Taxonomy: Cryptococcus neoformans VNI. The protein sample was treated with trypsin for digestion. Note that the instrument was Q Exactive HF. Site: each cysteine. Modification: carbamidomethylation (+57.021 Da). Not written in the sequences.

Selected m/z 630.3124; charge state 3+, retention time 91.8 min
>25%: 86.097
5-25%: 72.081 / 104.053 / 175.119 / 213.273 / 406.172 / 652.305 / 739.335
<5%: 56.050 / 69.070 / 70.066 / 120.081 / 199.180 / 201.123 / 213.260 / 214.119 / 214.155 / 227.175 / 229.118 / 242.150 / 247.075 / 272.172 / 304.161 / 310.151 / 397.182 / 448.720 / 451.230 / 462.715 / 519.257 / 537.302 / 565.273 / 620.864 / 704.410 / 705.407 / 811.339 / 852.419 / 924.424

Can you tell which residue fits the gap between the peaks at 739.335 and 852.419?
The gap equals 113.084 and corresponds to leucine or isoleucine (L/I), which has a residue mass of 113.084.

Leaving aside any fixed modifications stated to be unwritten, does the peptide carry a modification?
No reportable modification.

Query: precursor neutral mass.
By the relation M = (m/z − 1.00728) × 3, M is 1887.915 Da.

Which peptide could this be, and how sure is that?
ATHSPAMDILLSSNFER (near certain)

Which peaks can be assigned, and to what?
86.097,imm. L/I
739.335,y6
652.305,y5
104.053,imm. M
406.172,b8++
175.119,y1
565.273,b6
199.180,internal IL-CO
852.419,y7
811.339,b8
462.715,b9++
227.175,internal IL
519.257,b10++
201.123,internal LS
397.182,b4
451.230,y3
120.081,imm. F
924.424,b9
304.161,y2
70.066,imm. P
229.118,internal DI
247.075,internal MD
310.151,b3

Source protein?
Threonine synthase (THR4, J9VI85), residues 344 to 360.

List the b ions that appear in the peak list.
b3, b4, b6, b8, b9 and b10.

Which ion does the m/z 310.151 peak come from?
It is b3 at m/z 310.151: the first 3 residues (ATH), charge 1+.